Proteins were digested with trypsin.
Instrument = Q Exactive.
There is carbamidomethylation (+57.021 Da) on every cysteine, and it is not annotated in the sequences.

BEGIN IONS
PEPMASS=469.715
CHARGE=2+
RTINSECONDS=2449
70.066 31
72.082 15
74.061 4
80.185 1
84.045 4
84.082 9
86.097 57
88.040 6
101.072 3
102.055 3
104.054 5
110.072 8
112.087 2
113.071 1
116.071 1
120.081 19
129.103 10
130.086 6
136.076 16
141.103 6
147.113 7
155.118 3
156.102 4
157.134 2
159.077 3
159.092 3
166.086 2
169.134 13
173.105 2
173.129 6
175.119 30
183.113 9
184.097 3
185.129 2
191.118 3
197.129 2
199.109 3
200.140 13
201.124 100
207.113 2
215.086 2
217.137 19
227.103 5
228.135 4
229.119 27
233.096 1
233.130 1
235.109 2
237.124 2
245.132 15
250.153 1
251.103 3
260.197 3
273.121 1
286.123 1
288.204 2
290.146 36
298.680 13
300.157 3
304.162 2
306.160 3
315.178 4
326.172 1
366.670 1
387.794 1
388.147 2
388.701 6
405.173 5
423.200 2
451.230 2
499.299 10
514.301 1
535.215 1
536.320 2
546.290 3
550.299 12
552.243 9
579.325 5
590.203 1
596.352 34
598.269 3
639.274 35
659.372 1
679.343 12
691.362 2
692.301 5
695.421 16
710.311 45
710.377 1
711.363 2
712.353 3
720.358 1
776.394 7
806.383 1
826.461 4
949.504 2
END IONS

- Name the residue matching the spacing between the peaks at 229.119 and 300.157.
  A gap of 71.038 fits alanine (A), residue mass 71.037.

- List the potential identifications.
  {"DLASFDDR": 0.99}

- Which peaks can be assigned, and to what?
  L/I immonium (86.097), a1 (88.040), R-17 immonium (112.087), F immonium (120.081), int. LA-28 (157.134), int. AS (159.077), y1 (175.119), int. LA (185.129), a2 (201.124), int. SF-28 (207.113), b2 (229.119), int. SF (235.109), y2-17 (273.121), y2 (290.146), b3 (300.157), y3-17 (388.147), y3 (405.173), y4-17 (535.215), y4 (552.243), y5 (639.274), y6-18 (692.301), y6 (710.311)
Likely interfering peptide: IMVPPNIR, charge 2, m/z 470.28; its peaks: b2 (245.132), y2 (288.204), y4 (499.299), y5 (596.352), y6 (695.421), y7 (826.461)